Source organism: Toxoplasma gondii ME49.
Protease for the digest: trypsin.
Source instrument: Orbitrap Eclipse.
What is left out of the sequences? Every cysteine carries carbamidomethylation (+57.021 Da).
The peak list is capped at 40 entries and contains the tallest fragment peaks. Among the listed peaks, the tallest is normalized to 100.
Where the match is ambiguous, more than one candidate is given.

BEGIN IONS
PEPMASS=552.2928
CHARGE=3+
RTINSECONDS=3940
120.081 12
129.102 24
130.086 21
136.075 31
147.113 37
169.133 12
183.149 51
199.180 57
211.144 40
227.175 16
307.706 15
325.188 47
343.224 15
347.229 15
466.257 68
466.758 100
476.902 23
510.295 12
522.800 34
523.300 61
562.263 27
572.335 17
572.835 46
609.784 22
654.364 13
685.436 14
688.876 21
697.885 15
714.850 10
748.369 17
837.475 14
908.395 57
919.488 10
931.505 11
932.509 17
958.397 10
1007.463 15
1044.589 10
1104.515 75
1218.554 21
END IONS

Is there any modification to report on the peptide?
None to report.

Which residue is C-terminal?
Lysine, i.e. K.

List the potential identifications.
1. LLPLNPVCSVHYDK, almost certain

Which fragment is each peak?
* 147.113 = y1
* 562.263 = y4
* 748.369 = y6
* 908.395 = y7
* 1007.463 = y8
* 1104.515 = y9
* 1218.554 = y10
* 609.784 = y10++
* 714.850 = y12++
* 476.902 = y12+++
* 227.175 = b2
* 129.102 = y1-H2O
* 130.086 = y1-NH3
* 199.180 = a2
* 325.188 = int(PLN)
* 136.075 = Imm-Y